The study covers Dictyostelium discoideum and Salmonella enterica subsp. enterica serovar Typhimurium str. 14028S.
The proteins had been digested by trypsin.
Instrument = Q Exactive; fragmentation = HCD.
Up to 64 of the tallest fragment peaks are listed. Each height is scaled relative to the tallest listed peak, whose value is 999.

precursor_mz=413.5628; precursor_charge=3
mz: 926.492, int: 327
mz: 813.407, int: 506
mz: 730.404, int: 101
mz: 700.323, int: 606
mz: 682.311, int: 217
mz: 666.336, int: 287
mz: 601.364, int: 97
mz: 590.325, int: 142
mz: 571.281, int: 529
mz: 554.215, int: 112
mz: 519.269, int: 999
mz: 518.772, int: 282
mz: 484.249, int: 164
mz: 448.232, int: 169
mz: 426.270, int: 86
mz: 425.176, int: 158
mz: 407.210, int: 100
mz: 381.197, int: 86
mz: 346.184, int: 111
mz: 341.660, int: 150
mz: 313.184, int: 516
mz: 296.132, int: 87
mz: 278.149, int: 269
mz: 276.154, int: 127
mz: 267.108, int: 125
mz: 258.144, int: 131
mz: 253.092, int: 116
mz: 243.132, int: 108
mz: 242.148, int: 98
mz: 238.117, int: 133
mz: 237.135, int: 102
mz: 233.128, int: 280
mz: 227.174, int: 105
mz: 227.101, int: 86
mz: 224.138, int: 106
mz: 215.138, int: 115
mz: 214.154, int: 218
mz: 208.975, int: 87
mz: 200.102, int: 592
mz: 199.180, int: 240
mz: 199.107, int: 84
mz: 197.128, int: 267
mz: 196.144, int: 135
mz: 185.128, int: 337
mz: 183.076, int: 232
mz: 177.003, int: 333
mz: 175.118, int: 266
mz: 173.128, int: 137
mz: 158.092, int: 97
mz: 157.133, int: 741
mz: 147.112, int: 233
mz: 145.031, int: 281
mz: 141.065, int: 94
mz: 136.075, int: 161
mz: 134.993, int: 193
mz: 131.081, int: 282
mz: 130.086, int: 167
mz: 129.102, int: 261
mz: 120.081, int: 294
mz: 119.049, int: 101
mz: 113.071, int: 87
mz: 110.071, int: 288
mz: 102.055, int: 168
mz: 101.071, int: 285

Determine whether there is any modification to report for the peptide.
Nope.

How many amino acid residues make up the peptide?
It contains 11 residues.

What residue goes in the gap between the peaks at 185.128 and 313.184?
Observed difference: 128.056. Matching residue: glutamine (Q). Residue mass: 128.059.

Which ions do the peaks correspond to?
147.112: y1+ +K; 276.154: y2+ +E; 484.249: y4+ +AH; 571.281: y5+ +S; 700.323: y6+ +E; 813.407: y7+ +L; 407.210: y7++; 926.492: y8+ +L; 185.128: b2+ +LA; 313.184: b3+ +Q; 426.270: b4+ +L; 129.102: y1-H2O+; 130.086: y1-NH3+; 258.144: y2-H2O+; 682.311: y6-H2O+; 341.660: y6-H2O++; 518.772: y9-H2O++; 519.269: y9-NH3++; 157.133: a2+; 199.180: internal LL-CO; 200.102: internal AQ; 214.154: internal QL-CO; 215.138: internal LE-CO; 227.174: internal LL; 242.148: internal QL; 243.132: internal LE; 267.108: internal HE; 296.132: internal SAH; 425.176: internal ESAH; 101.071: Q immonium; 102.055: E immonium; 110.071: H immonium

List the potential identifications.
LAQLLESAHEK
Confidence: 0.99
Runners-up: none in contention

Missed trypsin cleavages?
No.

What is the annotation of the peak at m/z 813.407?
m/z 813.407 is due to y7+, that is, the last 7 residues (LESAHEK), charge 1+.

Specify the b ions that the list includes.
b2, b3 and b4.

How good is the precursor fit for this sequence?
The theoretical m/z is 413.5628, which gives an error of -0.1 ppm.